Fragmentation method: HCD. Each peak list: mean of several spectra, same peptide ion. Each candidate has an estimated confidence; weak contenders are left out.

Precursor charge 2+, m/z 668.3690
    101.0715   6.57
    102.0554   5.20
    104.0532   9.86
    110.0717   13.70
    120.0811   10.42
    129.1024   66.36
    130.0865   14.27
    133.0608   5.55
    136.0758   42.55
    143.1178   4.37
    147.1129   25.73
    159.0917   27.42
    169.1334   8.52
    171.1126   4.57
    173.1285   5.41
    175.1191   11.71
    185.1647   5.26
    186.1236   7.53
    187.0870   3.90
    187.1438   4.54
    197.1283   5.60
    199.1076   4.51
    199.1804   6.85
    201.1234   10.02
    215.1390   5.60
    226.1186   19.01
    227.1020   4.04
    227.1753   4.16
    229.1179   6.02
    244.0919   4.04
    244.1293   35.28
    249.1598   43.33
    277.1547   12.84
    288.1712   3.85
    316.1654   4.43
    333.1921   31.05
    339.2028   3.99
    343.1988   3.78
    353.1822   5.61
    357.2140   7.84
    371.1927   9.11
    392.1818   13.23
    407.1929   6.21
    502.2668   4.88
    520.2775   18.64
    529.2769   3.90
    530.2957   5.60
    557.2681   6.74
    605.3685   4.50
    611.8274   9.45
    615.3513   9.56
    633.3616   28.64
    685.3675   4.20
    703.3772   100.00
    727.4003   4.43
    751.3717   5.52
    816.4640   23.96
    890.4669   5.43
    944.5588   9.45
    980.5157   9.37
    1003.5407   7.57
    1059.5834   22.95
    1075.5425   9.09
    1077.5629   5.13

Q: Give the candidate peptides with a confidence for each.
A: LYDKIPSSVWK
How sure: confident

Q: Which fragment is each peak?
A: 703.38 = y6, 129.10 = y1-H2O, 249.16 = a2, 136.08 = immonium Y, 244.13 = int. DK, 333.19 = y2, 633.36 = b5, 159.09 = immonium W, 147.11 = y1, 816.46 = y7, 1059.58 = y9, 520.28 = b4, 130.09 = y1-NH3, 392.18 = b3, 277.15 = b2, 615.35 = b5-H2O, 611.83 = y10++, 944.56 = y8, 371.19 = int. PSSV, 357.21 = int. DKI, 1003.54 = b9, 557.27 = int. PSSVW, 407.19 = int. YDK, 530.30 = y9++, 605.37 = a5, 316.17 = y2-NH3, 685.37 = y6-H2O

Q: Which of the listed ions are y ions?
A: y1, y2, y6, y7, y8, y9 and y10.

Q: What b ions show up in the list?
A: b2, b3, b4, b5 and b9.

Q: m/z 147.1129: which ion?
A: The signal at m/z 147.1129 is annotated y1: the last residue (K), charge 1+.